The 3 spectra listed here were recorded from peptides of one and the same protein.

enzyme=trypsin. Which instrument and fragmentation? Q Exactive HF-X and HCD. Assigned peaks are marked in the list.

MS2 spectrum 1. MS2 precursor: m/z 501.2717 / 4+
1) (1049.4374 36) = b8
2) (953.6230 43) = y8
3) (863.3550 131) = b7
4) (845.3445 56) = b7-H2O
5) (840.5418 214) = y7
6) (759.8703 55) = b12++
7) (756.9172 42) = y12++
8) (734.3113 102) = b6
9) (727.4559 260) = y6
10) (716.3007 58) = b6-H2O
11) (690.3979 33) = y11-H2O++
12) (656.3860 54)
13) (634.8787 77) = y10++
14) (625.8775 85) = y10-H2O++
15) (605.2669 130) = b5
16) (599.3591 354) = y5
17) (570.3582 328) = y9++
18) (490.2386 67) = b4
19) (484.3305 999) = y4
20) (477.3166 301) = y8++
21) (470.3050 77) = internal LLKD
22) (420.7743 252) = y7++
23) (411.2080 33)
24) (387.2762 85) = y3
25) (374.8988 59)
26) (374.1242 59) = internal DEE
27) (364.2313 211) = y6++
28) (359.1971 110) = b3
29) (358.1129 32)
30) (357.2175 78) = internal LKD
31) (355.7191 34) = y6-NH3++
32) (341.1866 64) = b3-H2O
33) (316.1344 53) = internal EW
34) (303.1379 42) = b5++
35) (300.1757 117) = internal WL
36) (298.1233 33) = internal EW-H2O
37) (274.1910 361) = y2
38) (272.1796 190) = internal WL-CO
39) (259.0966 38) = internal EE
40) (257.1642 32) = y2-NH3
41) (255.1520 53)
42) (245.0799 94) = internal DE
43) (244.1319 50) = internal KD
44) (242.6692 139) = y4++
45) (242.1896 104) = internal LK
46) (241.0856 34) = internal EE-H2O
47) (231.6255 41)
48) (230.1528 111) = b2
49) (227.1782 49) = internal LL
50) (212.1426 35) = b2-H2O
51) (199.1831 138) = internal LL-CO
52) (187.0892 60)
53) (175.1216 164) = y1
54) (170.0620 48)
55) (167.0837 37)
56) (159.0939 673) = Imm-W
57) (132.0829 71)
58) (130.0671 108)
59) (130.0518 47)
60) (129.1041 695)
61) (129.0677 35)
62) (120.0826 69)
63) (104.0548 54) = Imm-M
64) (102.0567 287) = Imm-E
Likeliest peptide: TKEMDEEWLLKDPIVR
Conf.: 0.98

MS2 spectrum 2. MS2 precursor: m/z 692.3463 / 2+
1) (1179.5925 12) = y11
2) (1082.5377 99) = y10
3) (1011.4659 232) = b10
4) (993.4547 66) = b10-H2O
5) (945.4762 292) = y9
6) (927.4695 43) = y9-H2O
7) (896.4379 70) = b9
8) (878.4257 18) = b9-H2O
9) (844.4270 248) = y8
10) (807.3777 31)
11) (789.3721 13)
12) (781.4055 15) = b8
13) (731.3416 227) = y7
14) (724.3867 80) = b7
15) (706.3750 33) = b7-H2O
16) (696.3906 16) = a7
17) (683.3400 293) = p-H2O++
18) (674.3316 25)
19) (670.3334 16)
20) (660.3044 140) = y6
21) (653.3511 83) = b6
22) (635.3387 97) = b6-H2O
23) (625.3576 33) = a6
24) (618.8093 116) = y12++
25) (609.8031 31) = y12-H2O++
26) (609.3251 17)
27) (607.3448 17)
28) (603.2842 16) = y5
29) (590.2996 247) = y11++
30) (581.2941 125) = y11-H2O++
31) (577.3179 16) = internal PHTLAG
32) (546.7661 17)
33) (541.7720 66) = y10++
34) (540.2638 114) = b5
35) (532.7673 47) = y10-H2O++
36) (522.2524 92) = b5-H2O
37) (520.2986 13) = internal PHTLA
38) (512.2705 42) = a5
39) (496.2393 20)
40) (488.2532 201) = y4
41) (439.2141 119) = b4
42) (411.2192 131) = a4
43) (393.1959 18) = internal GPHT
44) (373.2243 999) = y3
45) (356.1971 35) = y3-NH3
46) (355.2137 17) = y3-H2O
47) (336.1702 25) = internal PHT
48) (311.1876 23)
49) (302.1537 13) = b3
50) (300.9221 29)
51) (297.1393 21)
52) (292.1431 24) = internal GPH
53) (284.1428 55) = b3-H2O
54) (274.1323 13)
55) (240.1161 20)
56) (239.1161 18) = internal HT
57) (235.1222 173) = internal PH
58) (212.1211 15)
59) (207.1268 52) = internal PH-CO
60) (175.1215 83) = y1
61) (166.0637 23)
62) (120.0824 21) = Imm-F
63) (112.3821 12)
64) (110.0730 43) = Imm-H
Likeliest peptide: FGPHTLAGDDPTR
Conf.: 0.99

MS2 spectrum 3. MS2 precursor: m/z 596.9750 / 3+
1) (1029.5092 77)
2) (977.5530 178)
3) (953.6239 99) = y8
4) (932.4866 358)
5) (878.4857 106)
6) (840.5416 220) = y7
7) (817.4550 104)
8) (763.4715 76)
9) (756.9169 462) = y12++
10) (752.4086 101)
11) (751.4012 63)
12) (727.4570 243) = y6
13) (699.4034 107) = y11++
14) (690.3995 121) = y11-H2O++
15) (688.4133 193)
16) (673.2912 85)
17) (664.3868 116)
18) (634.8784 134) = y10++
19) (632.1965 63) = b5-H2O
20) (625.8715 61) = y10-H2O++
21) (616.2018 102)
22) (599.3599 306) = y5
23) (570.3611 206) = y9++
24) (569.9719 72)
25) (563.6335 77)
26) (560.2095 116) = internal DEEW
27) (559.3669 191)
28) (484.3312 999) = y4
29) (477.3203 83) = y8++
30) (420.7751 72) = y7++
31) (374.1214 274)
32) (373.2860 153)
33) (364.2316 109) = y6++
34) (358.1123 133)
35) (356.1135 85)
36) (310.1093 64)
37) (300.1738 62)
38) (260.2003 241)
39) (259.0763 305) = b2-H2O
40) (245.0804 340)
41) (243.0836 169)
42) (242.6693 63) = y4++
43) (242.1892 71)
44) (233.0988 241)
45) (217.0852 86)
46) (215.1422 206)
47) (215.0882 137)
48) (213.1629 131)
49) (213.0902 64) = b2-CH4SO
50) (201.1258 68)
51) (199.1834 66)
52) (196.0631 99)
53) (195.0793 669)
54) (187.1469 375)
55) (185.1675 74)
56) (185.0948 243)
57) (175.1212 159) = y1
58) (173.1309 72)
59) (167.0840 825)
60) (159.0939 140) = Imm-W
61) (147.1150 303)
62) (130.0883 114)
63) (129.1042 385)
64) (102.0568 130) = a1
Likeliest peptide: EM(ox)DEEWLLKDPIVR
Conf.: 0.99

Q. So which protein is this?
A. Pyruvate dehydrogenase E1 component subunit alpha (pdhA, A0A1D2LH44, Brochothrix thermosphacta).

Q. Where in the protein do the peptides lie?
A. FGPHTLAGDDPTR (271-283), TKEMDEEWLLKDPIVR (286-301), EMDEEWLLKDPIVR (288-301).

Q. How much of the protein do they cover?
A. That is 29 of 371 residues, so 8%.